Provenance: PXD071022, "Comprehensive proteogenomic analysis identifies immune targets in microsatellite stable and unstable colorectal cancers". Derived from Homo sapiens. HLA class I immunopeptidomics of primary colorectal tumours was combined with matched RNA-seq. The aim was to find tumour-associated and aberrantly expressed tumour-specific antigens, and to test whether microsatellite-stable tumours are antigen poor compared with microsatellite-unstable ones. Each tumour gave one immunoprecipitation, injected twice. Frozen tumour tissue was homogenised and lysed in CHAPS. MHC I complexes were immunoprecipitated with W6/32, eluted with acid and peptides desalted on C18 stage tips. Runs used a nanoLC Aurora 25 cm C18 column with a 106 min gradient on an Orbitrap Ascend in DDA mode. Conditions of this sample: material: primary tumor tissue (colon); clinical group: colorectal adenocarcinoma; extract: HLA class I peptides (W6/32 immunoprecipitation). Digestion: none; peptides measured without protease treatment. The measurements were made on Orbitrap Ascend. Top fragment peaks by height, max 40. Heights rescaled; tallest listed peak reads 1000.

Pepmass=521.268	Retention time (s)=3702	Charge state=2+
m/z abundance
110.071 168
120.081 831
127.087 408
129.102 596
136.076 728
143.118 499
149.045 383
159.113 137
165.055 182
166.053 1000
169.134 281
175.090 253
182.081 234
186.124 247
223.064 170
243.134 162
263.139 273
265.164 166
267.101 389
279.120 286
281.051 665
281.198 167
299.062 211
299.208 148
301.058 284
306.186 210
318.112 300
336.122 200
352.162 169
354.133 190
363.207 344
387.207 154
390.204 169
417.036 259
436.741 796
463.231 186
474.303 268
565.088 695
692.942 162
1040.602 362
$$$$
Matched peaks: 120.081 is imm(F) | 166.053 is y(1) | 186.124 is b(2) | 267.101 is y(2) | 281.198 is b(3)-H2O | 299.208 is b(3) | 336.122 is y(3)-H2O | 354.133 is y(3) | 390.204 is int. IEF
Putative peptide: GKIEFISTM(ox)
Reliability: 0.99
PTMs: oxidation on M9 | Cleavages seen: 5 of 8 | Protein match: Gamma-glutamyl hydrolase (GGH, Q92820) | Protein positions: 223-231 | Taxon: Homo sapiens | Precursor neutral mass: 1040.521 Da